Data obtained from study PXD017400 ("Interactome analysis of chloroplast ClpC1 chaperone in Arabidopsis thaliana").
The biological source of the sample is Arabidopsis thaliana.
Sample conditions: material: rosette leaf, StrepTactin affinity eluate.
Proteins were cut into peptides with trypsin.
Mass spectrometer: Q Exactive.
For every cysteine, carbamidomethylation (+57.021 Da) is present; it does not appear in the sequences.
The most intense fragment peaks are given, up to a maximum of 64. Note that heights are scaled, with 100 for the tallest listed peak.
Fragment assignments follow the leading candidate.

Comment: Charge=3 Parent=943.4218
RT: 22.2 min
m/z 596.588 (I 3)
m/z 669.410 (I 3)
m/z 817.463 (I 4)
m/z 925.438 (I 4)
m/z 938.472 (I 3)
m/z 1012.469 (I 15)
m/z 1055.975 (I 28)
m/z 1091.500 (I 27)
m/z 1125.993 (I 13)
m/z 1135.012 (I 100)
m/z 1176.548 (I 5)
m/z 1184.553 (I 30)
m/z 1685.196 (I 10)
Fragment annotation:
817.463 → y8
1176.548 → y11
925.438 → y17^2
1012.469 → y19^2
1055.975 → y20^2
1091.500 → y21^2
1135.012 → y22^2
1184.553 → y23^2
1125.993 → y22-H2O^2
Candidate sequences:
#1 GSDNSVSASSSTAERESDEDSSNALAVR, 0.90
Chemical formula: C108H178N36O53
Monoisotopic mass: 2827.2340 Da
Error: +3.4 ppm
Matched intensity: 92%
Cleavages seen: 8 of 27
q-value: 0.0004
Residues the ladder does not order: G1-S5, T12-S17, D18-D20, S21-R28